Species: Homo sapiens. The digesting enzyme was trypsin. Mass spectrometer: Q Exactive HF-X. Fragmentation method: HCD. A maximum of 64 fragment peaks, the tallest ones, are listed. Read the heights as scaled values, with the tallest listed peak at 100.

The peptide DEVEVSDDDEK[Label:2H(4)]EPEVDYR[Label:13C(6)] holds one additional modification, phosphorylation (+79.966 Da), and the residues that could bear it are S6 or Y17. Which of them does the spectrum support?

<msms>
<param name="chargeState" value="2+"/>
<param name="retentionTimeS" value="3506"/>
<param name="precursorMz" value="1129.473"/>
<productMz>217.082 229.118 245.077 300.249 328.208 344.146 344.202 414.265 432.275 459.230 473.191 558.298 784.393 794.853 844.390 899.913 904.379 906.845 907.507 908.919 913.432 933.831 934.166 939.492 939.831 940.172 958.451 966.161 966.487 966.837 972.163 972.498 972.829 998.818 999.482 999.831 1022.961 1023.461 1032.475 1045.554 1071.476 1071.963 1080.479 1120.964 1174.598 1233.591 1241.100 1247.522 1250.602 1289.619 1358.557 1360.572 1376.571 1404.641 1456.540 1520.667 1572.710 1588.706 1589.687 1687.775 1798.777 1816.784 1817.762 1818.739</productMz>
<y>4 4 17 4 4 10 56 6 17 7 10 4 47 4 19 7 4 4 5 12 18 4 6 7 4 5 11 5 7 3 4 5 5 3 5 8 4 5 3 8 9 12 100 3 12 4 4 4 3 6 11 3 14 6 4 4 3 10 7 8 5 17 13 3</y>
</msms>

Modification site S6, peptide DEVEVS[Phospho]DDDEK[Label:2H(4)]EPEVDYR[Label:13C(6)]. The signal assigned to y(2) at 344.202, y(6) at 784.393 and y(7) at 913.432 is compatible with S6 and not with Y17.

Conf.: almost certain, 99%
Assigned peaks:
- 344.202: y(2)
- 459.230: y(3)
- 558.298: y(4)
- 784.393: y(6)
- 913.432: y(7)
- 1045.554: y(8)
- 1174.598: y(9)
- 1289.619: y(10)
- 1404.641: y(11)
- 1071.963: y(17) 2+
- 245.077: b(2)
- 344.146: b(3)
- 473.191: b(4)
- 1588.706: y(13)-H3PO4
- 794.853: y(13)-H3PO4 2+
- 1687.775: y(14)-H3PO4
- 844.390: y(14)-H3PO4 2+
- 908.919: y(15)-H3PO4 2+
- 958.451: y(16)-H3PO4 2+
- 1022.961: y(17)-H3PO4 2+
- 1247.522: b(11)-H3PO4
- 1376.571: b(12)-H3PO4
- 1456.540: b(12)-H2O
- 217.082: a(2)
- 1080.479: p-H3PO4 2+
- 1120.964: p-NH3 2+
- 229.118: internal-EV
- 1023.461: y(17)-H3PO4 2+ M+1